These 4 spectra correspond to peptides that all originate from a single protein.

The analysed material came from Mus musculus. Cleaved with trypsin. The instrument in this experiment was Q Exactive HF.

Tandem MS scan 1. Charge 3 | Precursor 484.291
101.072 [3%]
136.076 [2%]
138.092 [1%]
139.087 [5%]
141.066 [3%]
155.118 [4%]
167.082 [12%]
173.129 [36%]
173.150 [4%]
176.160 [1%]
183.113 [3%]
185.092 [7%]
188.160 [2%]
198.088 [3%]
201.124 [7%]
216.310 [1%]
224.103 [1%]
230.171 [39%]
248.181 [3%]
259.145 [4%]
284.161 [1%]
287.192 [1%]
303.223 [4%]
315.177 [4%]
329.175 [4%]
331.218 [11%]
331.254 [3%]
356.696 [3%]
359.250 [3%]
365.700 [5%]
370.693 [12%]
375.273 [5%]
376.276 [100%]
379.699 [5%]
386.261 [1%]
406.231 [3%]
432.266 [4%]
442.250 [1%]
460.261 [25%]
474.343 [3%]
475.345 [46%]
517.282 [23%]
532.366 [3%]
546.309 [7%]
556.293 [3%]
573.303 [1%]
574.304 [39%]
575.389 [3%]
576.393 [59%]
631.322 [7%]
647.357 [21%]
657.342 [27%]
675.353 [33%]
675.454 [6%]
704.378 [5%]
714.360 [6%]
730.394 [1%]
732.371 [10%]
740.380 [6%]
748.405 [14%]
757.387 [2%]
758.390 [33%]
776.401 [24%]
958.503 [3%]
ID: [+229.1629]-TEGGTTVTVK[+229.1629] (confidence 0.99)
Assigned peaks: 376.276 is y1, 475.345 is y2, 576.393 is y3, 331.218 is b1, 460.261 is b2, 517.282 is b3, 574.304 is b4, 675.353 is b5, 776.401 is b6, 359.250 is y1-NH3, 442.250 is b2-H2O, 556.293 is b4-H2O, 657.342 is b5-H2O, 758.390 is b6-H2O, 958.503 is b8-H2O, 303.223 is a1, 432.266 is a2, 546.309 is a4, 647.357 is a5, 748.405 is a6, 173.129 is int(TV-CO), 183.113 is int(TV-H2O), 201.124 is int(TV), 230.171 is intact tag

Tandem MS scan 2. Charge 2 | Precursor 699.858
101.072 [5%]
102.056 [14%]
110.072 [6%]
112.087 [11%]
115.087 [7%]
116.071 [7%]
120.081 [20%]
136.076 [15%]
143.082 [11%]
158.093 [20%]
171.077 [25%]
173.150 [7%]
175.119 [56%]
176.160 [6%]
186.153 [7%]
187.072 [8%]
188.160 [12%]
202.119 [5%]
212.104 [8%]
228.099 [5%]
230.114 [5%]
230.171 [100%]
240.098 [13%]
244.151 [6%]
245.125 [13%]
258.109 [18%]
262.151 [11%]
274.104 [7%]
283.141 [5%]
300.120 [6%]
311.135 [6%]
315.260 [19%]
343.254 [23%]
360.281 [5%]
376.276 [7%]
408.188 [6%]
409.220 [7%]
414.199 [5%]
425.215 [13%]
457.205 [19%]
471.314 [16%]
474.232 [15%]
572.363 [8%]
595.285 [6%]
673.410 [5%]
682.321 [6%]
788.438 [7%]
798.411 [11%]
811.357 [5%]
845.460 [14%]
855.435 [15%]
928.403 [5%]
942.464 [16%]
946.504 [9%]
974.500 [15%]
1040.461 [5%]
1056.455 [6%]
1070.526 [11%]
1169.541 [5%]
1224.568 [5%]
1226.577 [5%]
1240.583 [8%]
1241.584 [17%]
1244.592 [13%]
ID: [+229.1629]-LQTESGEYSR (confidence 0.99)
Assigned peaks: 175.119 is y1, 262.151 is y2, 425.215 is y3, 928.403 is y8, 1056.455 is y9, 343.254 is b1, 471.314 is b2, 572.363 is b3, 788.438 is b5, 845.460 is b6, 974.500 is b7, 158.093 is y1-NH3, 245.125 is y2-NH3, 408.188 is y3-NH3, 315.260 is a1, 946.504 is a7, 274.104 is int(ESG), 101.072 is Imm-Q, 102.056 is Imm-E, 112.087 is Imm-R-NH3, 136.076 is Imm-Y, 230.171 is intact tag

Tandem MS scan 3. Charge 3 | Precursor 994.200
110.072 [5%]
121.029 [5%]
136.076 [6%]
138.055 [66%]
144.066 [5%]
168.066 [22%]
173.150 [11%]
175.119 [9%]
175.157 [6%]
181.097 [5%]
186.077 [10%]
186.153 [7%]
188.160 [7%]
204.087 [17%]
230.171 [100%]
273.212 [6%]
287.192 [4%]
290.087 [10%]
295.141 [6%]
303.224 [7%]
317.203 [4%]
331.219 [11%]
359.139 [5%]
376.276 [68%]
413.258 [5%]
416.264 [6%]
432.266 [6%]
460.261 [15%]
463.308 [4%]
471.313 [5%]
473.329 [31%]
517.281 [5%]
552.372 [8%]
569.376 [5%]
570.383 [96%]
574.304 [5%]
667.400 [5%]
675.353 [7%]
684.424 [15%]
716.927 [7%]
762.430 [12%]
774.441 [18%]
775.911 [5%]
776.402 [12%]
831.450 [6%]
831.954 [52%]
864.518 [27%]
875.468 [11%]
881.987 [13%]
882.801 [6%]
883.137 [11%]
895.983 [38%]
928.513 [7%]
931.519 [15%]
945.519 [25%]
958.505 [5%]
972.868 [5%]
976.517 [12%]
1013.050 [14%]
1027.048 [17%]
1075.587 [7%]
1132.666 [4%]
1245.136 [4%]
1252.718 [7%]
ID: [+229.1629]-TEGGTTVTVK[+229.1629]DDQVYPM[+15.9949]NPPK[+229.1629] (confidence 0.90)
Assigned peaks: 376.276 is y1, 473.329 is y2, 570.383 is y3, 684.424 is y4, 928.513 is y6, 331.219 is b1, 460.261 is b2, 517.281 is b3, 574.304 is b4, 675.353 is b5, 776.402 is b6, 875.468 is b7, 976.517 is b8, 1075.587 is b9, 716.927 is b10^2+, 774.441 is b11^2+, 831.954 is b12^2+, 895.983 is b13^2+, 945.519 is b14^2+, 1027.048 is b15^2+, 552.372 is y3-H2O, 667.400 is y4-NH3, 864.518 is y6-CH4SO, 958.505 is b8-H2O, 303.224 is a1, 432.266 is a2, 972.868 is precursor-CH4SO^3+, 359.139 is int(PM[+15.9949]N), 136.076 is Imm-Y, 230.171 is intact tag

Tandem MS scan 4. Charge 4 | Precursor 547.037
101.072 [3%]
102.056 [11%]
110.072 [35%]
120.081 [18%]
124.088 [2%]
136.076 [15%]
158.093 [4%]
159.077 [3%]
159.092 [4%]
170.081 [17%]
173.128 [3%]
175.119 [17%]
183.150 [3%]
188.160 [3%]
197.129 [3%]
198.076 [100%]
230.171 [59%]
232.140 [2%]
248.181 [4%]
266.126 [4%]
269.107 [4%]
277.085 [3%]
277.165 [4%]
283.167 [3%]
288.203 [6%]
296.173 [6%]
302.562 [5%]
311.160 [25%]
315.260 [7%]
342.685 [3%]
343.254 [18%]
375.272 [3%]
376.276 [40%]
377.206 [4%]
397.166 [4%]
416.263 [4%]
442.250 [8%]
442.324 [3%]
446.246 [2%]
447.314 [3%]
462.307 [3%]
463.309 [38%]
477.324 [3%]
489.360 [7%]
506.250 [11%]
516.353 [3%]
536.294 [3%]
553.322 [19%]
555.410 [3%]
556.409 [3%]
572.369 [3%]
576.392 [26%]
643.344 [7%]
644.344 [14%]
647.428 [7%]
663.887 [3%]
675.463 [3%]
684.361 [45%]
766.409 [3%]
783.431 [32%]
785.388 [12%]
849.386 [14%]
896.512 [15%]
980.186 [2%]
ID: [+229.1629]-M[+15.9949]EIDDLASNM[+15.9949]EVISK[+229.1629] (confidence 0.99)
Assigned peaks: 376.276 is y1, 463.309 is y2, 576.392 is y3, 675.463 is y4, 377.206 is b1, 506.250 is b2, 849.386 is b5, 442.250 is b2-CH4SO, 785.388 is b5-CH4SO, 102.056 is Imm-E, 230.171 is intact tag

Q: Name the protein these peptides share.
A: Myosin-1 (Myh1, Q5SX40).